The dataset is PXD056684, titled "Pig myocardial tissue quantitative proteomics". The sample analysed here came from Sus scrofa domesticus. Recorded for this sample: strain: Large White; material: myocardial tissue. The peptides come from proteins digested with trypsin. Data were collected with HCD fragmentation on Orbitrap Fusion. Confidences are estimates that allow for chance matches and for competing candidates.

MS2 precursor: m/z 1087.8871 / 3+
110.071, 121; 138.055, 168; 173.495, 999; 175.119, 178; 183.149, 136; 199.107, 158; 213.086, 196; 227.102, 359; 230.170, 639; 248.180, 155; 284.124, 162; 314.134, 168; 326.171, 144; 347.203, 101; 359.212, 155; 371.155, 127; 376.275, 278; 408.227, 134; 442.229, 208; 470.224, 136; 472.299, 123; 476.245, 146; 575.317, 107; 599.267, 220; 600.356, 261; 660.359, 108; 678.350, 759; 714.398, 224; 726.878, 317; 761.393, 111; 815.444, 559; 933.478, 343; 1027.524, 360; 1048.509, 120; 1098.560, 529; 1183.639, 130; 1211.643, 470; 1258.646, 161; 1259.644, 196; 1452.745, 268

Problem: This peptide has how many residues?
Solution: The peptide is 28 residues long.

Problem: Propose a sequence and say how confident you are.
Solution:
1. [TMT6plex]-ELQNTPDAIPESGVEPPPLDTAWVEATR (prob. 99%)

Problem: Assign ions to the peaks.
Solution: y1 +R 175.119 | y3 +AT 347.203 | y4 +E 476.245 | y5 +V 575.317 | y6 +W 761.393 | y8 +TA 933.478 | y9 +D 1048.509 | y11 +PL 1258.646 | y12^2 +P 678.350 | y13 +P 1452.745 | y13^2 726.878 | b1 +[TMT6plex]-E 359.212 | b2 +L 472.299 | b3 +Q 600.356 | b4 +N 714.398 | b5 +T 815.444 | b7 +PD 1027.524 | b8 +A 1098.560 | b9 +I 1211.643 | internal-TP 199.107 | internal-PD 213.086 | internal-PE 227.102 | internal-PDA 284.124 | internal-TPD 314.134 | internal-VEP 326.171 | internal-PESG 371.155 | internal-PESGV 470.224 | internal-PESGVE 599.267 | cleaved tag 230.170 | y11 13C 1259.644

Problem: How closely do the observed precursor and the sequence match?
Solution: By calculation the m/z is 1087.8874, which means an error of -0.3 ppm.

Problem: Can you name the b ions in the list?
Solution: b1, b2, b3, b4, b5, b7, b8 and b9.

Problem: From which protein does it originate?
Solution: COP9 signalosome complex subunit 1 (GPS1, A0A0B8RSV6), residues 104 to 131.